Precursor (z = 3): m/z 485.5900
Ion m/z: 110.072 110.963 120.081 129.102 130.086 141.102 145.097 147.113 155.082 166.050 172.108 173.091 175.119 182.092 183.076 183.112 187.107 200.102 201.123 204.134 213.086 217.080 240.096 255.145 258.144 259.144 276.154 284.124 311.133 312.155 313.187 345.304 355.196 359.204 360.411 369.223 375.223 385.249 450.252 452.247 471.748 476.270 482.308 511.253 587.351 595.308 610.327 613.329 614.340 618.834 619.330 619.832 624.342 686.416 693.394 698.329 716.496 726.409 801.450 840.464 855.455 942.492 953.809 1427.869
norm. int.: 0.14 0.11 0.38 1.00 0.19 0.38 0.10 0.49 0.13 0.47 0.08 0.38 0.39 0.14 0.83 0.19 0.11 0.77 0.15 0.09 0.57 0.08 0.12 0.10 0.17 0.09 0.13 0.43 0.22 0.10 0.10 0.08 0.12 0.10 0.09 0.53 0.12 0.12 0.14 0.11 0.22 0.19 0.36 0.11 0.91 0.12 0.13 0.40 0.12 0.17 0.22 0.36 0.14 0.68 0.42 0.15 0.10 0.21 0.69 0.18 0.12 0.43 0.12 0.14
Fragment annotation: y1 +K (147.113), y2 +E (276.154), y3 +V (375.223), y4 +T (476.270), y5 +H (613.329), y6 +L (726.409), y7 +E (855.455), y8 +S (942.492), y8(2+) (471.748), b2 +AQ (200.102), y1-H2O (129.102), y1-NH3 (130.086), y2-H2O (258.144), y6-NH3(2+) (355.196), y11-H2O(2+) (618.834), b2-H2O (182.092), b2-NH3 (183.076), b3-NH3 (311.133), a2 (172.108), internal-QAL (313.187), Imm-H (110.072), y11-H2O(2+) isotope (619.330)
Best hit: AQQALSELHTVEK as its M+1 isotope
Certainty: 0.85
Runners-up: AQQ[+0.9840]ALSELHTVEK [0.05]
The 1 Da shift has two readings: isotope or deamidation.
Calculated mass: 1452.7573 Da
Share of listed intensity explained: 39%
Bond coverage: 9 of 12
Protein match: E3 ubiquitin-protein ligase UBR4 (UBR4, Q5T4S7)
Taxon: Homo sapiens
Residues the ladder does not order: A1-Q2, Q3-L5

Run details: Sampled organism(s): Homo sapiens. Protein digestion was performed with trypsin. The fragments were produced by HCD.